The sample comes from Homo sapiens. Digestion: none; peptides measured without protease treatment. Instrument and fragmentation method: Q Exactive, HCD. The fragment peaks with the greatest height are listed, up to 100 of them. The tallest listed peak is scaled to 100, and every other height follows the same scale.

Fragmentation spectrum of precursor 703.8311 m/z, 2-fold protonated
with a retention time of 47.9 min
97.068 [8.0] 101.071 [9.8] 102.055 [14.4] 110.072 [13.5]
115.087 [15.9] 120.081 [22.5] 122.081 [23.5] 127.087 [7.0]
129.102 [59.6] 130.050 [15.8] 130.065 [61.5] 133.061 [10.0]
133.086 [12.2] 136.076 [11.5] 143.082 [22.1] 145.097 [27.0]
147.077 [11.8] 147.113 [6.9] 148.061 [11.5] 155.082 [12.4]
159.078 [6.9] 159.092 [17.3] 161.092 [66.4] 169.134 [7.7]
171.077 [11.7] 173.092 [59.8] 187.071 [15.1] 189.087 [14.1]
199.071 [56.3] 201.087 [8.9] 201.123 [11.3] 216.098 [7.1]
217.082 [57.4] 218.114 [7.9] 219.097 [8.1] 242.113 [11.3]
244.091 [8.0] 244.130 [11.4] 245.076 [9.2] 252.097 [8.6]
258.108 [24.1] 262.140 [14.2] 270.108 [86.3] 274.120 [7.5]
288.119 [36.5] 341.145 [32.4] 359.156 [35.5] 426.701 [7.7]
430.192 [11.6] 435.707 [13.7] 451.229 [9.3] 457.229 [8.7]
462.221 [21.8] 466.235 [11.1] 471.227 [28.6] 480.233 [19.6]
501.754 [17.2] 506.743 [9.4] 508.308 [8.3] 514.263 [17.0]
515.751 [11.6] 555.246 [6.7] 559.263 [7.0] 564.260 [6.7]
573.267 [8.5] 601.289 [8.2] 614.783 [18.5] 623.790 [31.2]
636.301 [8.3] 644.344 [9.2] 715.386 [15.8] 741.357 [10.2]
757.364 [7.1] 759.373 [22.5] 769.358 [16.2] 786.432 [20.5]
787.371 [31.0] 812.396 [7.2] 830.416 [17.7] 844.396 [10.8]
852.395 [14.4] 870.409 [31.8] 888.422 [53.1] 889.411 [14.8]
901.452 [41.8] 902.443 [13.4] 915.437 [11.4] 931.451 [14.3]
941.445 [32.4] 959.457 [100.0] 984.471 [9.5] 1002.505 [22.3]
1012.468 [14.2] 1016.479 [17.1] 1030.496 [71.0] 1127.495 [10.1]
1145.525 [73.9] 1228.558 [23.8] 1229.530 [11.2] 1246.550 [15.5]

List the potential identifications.
EDLRSWTAADTAA (99%)

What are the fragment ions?
102.06	a1
143.08	y2-H2O
145.10	internal TA-CO
155.08	internal TA-H2O
159.08	internal AD-CO
159.09	imm. W
161.09	y2
173.09	internal TA
187.07	internal AD
217.08	a2
244.13	y3-H2O
245.08	b2
258.11	internal AAD
262.14	y3
270.11	internal ADT-H2O
274.12	internal SW
288.12	internal ADT
359.16	y4-H2O
430.19	y5-H2O
435.71	b7-H2O++
471.23	b8-H2O++
480.23	b8++
506.74	b9-H2O++
514.26	b4
515.75	b9++
564.26	b10-H2O++
573.27	b10++
601.29	b5
614.78	b11-H2O++
623.79	b11++
769.36	b6-H2O
787.37	b6
870.41	b7-H2O
888.42	b7
941.45	b8-H2O
959.46	b8
1002.51	a9
1030.50	b9
1145.53	b10
1228.56	b11-H2O
1229.53	b11-NH3